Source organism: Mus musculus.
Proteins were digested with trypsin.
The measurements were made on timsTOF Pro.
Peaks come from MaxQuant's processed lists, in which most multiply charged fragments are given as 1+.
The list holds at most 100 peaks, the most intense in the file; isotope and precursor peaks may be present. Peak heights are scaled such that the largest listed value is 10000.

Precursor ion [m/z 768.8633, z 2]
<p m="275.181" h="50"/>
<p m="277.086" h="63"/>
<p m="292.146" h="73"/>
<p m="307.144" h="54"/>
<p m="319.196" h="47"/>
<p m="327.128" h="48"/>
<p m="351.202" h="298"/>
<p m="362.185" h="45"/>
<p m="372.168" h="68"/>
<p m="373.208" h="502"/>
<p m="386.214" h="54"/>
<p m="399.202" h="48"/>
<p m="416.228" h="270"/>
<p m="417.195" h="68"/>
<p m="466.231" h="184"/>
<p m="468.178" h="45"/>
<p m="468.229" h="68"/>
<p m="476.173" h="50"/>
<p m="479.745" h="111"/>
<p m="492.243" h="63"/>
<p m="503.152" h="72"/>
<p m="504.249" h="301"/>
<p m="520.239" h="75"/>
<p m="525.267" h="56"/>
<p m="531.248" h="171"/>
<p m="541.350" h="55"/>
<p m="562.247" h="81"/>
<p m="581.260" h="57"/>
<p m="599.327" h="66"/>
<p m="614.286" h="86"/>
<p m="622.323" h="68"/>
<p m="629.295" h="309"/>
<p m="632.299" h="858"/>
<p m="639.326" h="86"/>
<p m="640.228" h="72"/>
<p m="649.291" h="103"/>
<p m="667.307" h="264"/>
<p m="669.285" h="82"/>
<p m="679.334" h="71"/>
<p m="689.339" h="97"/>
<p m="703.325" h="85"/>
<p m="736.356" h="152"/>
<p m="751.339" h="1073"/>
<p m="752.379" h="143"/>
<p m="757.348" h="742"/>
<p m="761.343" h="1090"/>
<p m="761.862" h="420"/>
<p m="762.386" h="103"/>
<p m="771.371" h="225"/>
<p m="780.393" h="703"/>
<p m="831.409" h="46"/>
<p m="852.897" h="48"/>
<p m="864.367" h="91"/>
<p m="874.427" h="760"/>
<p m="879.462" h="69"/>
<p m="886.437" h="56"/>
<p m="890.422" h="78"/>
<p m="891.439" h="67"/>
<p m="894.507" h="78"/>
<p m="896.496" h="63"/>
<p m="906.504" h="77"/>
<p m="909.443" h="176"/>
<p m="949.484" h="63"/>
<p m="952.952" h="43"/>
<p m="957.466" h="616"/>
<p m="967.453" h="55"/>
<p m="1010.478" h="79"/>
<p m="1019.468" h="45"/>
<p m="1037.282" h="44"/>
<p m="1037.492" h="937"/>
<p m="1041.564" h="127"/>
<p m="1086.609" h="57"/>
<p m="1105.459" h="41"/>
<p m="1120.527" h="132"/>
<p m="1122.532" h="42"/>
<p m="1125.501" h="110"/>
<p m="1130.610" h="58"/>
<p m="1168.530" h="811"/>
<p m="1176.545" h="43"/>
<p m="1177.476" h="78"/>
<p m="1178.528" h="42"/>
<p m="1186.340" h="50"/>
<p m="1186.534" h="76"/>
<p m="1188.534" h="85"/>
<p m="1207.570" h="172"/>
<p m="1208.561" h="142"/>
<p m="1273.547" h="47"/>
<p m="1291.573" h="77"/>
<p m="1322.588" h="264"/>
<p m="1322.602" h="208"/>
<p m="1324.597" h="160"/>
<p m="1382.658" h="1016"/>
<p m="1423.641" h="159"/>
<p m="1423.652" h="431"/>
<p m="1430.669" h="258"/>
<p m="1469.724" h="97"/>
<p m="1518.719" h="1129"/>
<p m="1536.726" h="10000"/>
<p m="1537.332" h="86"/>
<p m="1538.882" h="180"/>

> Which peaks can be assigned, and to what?
351.202 [y3], 417.195 [b4], 466.231 [y4], 562.247 [b5-H2O], 629.295 [y5], 667.307 [b10²⁺], 703.325 [y11-H2O²⁺], 752.379 [a6], 757.348 [y6], 780.393 [b6], 890.422 [b7-H2O], 957.466 [y7], 1120.527 [y8], 1168.530 [b9-H2O], 1186.534 [b9], 1207.570 [y9], 1322.588 [y10], 1423.641 [y11], 1536.726 [precursor]

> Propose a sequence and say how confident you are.
1. ITDSYK[Lactyl]QYDFGK	very likely, 90%

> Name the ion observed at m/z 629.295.
m/z 629.295 is y5: the last 5 residues (YDFGK), charge 1+.